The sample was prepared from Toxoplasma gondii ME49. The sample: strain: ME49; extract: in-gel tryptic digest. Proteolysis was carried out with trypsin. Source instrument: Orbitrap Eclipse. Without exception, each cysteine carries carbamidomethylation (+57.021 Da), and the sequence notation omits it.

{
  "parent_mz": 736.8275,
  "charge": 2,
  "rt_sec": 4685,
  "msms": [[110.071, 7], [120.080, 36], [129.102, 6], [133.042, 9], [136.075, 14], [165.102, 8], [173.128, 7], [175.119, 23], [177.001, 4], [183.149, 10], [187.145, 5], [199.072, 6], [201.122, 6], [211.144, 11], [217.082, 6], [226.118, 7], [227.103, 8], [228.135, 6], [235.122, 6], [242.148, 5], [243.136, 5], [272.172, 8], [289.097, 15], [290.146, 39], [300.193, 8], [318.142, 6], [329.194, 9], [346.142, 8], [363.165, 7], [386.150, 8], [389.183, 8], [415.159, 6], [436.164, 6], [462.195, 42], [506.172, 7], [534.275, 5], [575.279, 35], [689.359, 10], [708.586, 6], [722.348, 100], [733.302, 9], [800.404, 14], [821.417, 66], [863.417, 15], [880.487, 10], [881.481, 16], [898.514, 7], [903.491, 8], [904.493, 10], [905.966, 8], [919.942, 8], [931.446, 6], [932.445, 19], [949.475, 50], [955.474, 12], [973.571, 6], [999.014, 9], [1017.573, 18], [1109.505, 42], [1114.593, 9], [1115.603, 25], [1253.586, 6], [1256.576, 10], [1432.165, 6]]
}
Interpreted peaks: 175.119 y1, 290.146 y2, 462.195 y4, 575.279 y5, 722.348 y6, 821.417 y7, 949.475 y8, 1109.505 y9, 1256.576 y10, 217.082 b2, 932.445 y8-NH3, 199.072 b2-H2O, 346.142 b3-H2O, 506.172 b4-H2O, 733.302 b6-H2O, 228.135 internal QV, 289.097 internal CQ, 436.164 internal FCQ, 120.080 F immonium, 133.042 C(cam) immonium
Top candidate: ESFCQVFLGDDR
Confidence in the match: 99%
Mods: only the fixed ones; Calculated monoisotopic mass: 1471.6402 Da; Precursor mass error: +0.2 ppm; Explained intensity: 58%; Bond coverage: 9 of 11; Protein match: Actin like protein ALP2a (ALP2A, A0A125YYA2); Species: Toxoplasma gondii